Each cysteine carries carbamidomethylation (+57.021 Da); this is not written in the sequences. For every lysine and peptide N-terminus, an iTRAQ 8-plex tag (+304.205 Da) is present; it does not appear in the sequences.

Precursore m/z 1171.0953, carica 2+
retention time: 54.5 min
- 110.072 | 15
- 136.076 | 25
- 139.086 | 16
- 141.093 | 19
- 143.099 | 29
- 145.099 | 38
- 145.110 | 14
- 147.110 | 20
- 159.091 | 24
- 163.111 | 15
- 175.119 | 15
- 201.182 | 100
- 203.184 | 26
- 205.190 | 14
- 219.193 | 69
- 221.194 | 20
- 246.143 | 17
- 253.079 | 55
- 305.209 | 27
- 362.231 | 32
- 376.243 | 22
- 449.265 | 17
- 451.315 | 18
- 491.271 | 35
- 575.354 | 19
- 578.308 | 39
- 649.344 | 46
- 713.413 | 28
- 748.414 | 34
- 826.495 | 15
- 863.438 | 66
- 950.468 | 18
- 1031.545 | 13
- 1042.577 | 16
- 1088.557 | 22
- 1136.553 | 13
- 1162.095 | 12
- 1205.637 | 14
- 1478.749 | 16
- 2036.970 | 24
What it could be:
#1 GSEAVDSWYSEIKDF	99%
PTMs: only the fixed ones
Molecular formula: C92[13C]14H157N23[15N]2O34
Intensity explained: 41%
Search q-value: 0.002
Precursor neutral mass: 2340.176 Da
Specificity: one end was not made by the enzyme
Order not fixed by the main ion series: S10-E11, K13-D14
Peak labels: Y immonium 136.076, W immonium 159.091, b1 362.231, b2 449.265, b3 578.308, b4 649.344, y3 713.413, b5 748.414, y4 826.495, b6 863.438, b7 950.468, y6 1042.577, b14^2 1088.557, b8 1136.553, parent-H2O^2 1162.095, y7 1205.637, y9 1478.749

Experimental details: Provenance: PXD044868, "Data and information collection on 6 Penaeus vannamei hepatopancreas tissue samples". Derived from Penaeus vannamei. Conditions of this sample: material: hepatopancreas; treatment: white spot syndrome virus infection; time: 12 h post infection. Protease used: trypsin. The instrument in this experiment was Q Exactive HF.